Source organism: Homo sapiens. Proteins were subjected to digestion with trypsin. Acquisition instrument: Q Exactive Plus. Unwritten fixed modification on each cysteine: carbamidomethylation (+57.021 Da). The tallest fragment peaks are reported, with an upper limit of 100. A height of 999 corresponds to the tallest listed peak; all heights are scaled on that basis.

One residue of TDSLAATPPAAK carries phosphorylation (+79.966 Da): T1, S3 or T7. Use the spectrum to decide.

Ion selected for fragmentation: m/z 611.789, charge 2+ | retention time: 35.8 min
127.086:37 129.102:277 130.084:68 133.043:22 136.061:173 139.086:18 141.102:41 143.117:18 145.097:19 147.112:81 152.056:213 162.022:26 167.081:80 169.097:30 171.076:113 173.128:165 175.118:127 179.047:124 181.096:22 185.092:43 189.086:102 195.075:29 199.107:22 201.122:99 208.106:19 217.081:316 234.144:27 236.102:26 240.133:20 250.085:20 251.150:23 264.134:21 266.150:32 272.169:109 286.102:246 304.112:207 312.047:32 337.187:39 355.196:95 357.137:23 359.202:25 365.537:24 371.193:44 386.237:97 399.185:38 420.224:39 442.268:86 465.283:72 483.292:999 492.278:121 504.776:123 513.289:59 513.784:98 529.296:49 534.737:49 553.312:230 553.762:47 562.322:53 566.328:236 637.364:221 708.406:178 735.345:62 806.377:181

Site: T7. Peptide: TDSLAAT[Phospho]PPAAK. Ion evidence (b_3 at 304.112, y_7 at 735.345 and y_8 at 806.377) fits T7, not S3. Ion evidence (b_2 at 217.081, b_3 at 304.112 and y_8 at 806.377) fits T7, not T1.

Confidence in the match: very high, 99%
Assignments: 147.112 (y_1), 386.237 (y_4), 483.292 (y_5), 735.345 (y_7), 806.377 (y_8), 217.081 (b_2), 304.112 (b_3), 129.102 (y_1-H2O), 130.084 (y_1-NH3), 201.122 (y_2-NH3), 566.328 (y_6-H3PO4), 637.364 (y_7-H3PO4), 708.406 (y_8-H3PO4), 286.102 (b_3-H2O), 399.185 (b_4-H2O), 189.086 (a_2), 141.102 (int(PA-CO)), 169.097 (int(PA)), 240.133 (int(PAA)), 266.150 (int(PPA)), 337.187 (int(PPAA))